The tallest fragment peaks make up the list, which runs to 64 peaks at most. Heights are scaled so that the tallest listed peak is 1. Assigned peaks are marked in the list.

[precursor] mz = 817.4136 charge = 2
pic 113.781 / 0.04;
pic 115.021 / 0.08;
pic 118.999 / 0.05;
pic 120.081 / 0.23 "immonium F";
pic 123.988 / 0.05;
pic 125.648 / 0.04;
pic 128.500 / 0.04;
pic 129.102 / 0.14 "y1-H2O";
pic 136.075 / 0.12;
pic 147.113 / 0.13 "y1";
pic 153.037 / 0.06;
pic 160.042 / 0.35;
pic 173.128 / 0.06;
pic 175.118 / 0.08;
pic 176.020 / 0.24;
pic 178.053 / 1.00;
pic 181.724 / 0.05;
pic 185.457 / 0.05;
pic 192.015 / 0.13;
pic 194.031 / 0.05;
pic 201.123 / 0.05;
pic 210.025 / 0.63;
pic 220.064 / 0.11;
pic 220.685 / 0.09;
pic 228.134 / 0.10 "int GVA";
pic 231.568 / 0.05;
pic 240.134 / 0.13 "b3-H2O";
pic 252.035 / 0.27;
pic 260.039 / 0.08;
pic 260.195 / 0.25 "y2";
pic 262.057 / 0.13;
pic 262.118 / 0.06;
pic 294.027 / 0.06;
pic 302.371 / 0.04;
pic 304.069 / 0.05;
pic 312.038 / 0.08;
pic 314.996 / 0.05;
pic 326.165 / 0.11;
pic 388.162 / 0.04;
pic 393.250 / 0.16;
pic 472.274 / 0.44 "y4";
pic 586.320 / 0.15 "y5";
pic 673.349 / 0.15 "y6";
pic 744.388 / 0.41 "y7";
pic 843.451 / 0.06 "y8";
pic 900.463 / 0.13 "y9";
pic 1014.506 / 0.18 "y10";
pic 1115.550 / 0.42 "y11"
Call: GSLNFTNGVASNPDLK
Confidence in the match: 99%
Modified residues: none
Calculated monoisotopic mass: 1632.8107 Da
Mass error: +1.2 ppm
Explained intensity: 39%
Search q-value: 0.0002
Precursor neutral mass: 1632.813 Da

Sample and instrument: Protein cleavage by trypsin. These spectra were measured on Orbitrap Fusion. Multiply charged fragments may be listed at their singly charged m/z, since the data were charge-deconvoluted.